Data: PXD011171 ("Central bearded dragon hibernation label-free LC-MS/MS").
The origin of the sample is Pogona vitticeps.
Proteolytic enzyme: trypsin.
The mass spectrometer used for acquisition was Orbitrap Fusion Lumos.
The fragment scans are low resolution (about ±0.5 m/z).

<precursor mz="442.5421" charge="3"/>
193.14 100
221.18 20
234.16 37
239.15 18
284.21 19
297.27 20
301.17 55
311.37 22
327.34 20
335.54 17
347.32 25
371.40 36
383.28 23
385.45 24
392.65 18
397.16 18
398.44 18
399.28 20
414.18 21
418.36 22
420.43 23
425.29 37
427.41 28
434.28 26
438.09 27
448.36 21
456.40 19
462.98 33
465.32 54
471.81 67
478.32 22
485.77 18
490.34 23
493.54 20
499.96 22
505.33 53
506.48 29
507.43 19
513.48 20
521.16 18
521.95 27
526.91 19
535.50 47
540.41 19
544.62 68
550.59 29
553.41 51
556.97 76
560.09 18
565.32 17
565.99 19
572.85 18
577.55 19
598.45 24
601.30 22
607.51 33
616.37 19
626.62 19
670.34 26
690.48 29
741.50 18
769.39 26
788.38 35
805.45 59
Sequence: GYYHDGQGTLSK (high)
Modifications: none
Mass error: -0.2 ppm
Explained intensity: 27%
Backbone bonds with an ion: 8 of 11
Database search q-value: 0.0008
Protein's organism: Pogona vitticeps
Identified fragments:
193.14 100 = a_2+
221.18 20 = b_2+
234.16 37 = y_2+
239.15 18 = none
284.21 19 = none
297.27 20 = none
301.17 55 = none
311.37 22 = none
327.34 20 = none
335.54 17 = none
347.32 25 = y_3+ or b_6++
371.40 36 = none
383.28 23 = none
385.45 24 = none
392.65 18 = none
397.16 18 = none
398.44 18 = none
399.28 20 = none
414.18 21 = none
418.36 22 = none
420.43 23 = none
425.29 37 = none
427.41 28 = none
434.28 26 = none
438.09 27 = none
448.36 21 = y_4+
456.40 19 = none
462.98 33 = none
465.32 54 = none
471.81 67 = y_9++
478.32 22 = none
485.77 18 = none
490.34 23 = b_9++
493.54 20 = none
499.96 22 = none
505.33 53 = y_5+
506.48 29 = none
507.43 19 = none
513.48 20 = none
521.16 18 = b_4+
521.95 27 = none
526.91 19 = none
535.50 47 = none
540.41 19 = none
544.62 68 = none
550.59 29 = none
553.41 51 = y_10++
556.97 76 = none
560.09 18 = none
565.32 17 = none
565.99 19 = none
572.85 18 = none
577.55 19 = none
598.45 24 = none
601.30 22 = none
607.51 33 = none
616.37 19 = none
626.62 19 = none
670.34 26 = none
690.48 29 = y_7+
741.50 18 = none
769.39 26 = none
788.38 35 = none
805.45 59 = y_8+